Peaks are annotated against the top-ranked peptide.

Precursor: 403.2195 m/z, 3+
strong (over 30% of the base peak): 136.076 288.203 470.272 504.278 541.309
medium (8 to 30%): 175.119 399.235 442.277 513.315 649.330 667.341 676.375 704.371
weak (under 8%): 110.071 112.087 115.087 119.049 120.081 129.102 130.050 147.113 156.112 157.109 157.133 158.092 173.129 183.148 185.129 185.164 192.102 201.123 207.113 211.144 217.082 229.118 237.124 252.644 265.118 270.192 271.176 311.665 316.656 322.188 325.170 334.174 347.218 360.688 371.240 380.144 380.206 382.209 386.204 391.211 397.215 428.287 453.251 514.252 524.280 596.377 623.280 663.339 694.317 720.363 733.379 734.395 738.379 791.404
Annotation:
175.119 → y1 +R
288.203 → y2 +L
504.278 → y4 +TD
252.644 → y4^2+
667.341 → y5 +Y
334.174 → y5^2+
738.379 → y6 +A
270.192 → b2 +RL
399.235 → b3 +E
470.272 → b4 +A
541.309 → b5 +A
704.371 → b6 +Y
157.109 → y1-18
158.092 → y1-17
271.176 → y2-17
386.204 → y3-17
649.330 → y5-18
325.170 → y5-18^2+
720.363 → y6-18
360.688 → y6-18^2+
791.404 → y7-18
382.209 → b3-17
524.280 → b5-17
371.240 → a3
442.277 → a4
513.315 → a5
676.375 → a6
397.215 → precursor-18^3+
201.123 → internal DL-28
217.082 → internal TD
229.118 → internal DL
237.124 → internal YT-28
265.118 → internal YT
380.144 → internal YTD
112.087 → imm R-17
136.076 → imm Y
Putative peptide: RLEAAYTDLR (very high)
Modified residues: none
Monoisotopic mass: 1206.6357 Da
Matched intensity: 88%
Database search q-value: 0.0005
Residues whose order the peaks leave open: R1-L2, T7-D8

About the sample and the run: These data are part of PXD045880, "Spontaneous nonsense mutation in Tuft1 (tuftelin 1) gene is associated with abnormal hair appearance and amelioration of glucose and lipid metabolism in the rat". Species of origin: Rattus norvegicus. Experimental condition: strain: BXH6 recombinant inbred; material: liver; genotype: wild type. The digesting enzyme was trypsin. Tandem mass spectra were obtained on Orbitrap Exploris 480 by means of HCD fragmentation.